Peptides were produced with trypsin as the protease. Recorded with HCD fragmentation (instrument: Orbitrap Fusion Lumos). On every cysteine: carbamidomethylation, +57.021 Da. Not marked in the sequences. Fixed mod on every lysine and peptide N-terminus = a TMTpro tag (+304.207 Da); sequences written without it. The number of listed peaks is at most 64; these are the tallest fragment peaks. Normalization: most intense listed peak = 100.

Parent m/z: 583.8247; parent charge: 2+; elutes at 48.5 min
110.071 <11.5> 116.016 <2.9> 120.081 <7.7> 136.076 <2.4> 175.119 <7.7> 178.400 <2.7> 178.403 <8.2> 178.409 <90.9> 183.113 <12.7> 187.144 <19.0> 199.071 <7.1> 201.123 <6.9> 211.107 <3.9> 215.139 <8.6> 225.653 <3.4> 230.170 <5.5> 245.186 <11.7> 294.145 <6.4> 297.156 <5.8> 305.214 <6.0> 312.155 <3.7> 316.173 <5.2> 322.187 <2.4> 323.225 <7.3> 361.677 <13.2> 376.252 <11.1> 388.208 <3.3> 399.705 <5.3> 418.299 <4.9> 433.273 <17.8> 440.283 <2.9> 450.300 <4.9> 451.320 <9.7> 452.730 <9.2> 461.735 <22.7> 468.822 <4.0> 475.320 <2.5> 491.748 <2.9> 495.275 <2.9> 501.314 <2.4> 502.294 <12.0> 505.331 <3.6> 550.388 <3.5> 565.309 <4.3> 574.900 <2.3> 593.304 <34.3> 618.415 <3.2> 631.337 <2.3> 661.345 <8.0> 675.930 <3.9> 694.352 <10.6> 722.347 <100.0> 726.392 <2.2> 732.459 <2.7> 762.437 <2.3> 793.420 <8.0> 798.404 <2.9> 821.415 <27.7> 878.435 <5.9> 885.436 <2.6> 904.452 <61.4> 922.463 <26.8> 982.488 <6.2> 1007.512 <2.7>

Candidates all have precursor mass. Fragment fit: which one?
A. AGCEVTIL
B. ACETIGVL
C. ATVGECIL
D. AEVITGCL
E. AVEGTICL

A. Series b and y, matched ions: 7 for A, 1 for B, 4 for C, 1 for D and 3 for E.

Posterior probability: 0.99
Ion assignments:
722.35,b4
904.45,b6-H2O
593.30,b3
821.42,b5
922.46,b6
187.14,int TI-CO
433.27,b2
183.11,int VT-H2O
245.19,y2
376.25,b1
694.35,a4
215.14,int TI
793.42,a5
201.12,int VT
305.21,tag ion
565.31,a3